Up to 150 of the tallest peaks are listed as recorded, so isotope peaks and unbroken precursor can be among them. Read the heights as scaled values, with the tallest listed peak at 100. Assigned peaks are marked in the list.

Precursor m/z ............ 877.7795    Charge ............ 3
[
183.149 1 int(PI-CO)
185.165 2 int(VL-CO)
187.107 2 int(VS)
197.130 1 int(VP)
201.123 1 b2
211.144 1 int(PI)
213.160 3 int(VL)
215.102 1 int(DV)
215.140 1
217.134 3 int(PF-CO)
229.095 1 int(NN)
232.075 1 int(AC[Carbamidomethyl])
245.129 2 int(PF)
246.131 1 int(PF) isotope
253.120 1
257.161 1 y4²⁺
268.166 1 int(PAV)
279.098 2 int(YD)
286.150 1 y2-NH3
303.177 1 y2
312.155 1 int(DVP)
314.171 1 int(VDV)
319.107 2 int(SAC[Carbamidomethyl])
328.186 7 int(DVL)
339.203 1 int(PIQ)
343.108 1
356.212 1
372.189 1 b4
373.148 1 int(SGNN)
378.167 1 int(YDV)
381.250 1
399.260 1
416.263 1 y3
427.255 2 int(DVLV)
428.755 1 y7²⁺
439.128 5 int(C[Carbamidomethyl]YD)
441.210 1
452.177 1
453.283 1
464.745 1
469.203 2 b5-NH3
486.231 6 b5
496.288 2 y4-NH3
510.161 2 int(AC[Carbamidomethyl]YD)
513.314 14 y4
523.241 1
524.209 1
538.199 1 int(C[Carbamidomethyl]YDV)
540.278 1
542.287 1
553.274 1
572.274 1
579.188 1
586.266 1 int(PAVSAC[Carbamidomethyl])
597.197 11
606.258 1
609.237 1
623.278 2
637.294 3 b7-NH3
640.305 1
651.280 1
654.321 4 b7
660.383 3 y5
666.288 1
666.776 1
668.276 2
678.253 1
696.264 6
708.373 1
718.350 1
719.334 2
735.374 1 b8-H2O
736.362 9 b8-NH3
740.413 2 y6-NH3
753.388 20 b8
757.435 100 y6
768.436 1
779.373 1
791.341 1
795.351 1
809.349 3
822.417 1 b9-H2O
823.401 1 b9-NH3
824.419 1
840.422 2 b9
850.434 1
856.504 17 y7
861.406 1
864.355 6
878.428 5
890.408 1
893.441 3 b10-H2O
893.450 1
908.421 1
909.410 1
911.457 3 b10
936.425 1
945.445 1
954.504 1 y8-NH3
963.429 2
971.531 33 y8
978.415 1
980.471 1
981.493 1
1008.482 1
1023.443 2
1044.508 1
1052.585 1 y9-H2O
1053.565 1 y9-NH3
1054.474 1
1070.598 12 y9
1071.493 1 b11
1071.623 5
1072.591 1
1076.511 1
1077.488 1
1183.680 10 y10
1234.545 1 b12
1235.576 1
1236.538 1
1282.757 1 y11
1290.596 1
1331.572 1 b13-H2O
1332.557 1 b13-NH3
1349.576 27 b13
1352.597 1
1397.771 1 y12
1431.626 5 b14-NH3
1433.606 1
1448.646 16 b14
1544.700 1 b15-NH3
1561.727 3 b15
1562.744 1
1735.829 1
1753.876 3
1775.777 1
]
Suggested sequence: LSGNNPAVSAC[Carbamidomethyl]YDVLVDVPFPIQR
Estimated confidence: 0.99
Close rivals: none close
Elemental formula: C117H183N31O36S; Calculated mass: 2630.3163 Da; Precursor mass error: +0.2 ppm; Explained intensity: 81%; Bonds covered: 19 of 23; Order not shown by the fragments: L1-S2, G3-N4, P6-A7, Q23-R24

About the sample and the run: Source species: Arabidopsis thaliana. Sample conditions: strain: Col-0; material: root; treatment: biotin 150 µM, 1 h; extract: streptavidin pull-down of biotinylated proteins. Protease used: trypsin. The peptides were measured on Q Exactive HF. Charge deconvolution was applied to those fragments whose charge was readable.